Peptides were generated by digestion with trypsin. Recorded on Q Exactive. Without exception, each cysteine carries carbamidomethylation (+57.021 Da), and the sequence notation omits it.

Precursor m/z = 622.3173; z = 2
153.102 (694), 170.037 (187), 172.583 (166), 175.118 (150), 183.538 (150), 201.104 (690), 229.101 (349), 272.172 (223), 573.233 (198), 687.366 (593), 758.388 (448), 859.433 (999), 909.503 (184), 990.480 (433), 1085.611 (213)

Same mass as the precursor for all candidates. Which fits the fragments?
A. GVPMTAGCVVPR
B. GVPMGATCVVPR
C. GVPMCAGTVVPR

Answer: A
b and y ions with a match: 6 for A, 4 for B and 4 for C.

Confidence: confident, 99%
Annotation: y8 at 859.433, internal-PM-28 at 201.104, y6 at 687.366, y7 at 758.388, y9 at 990.480, internal-PM at 229.101, y2 at 272.172, y1 at 175.118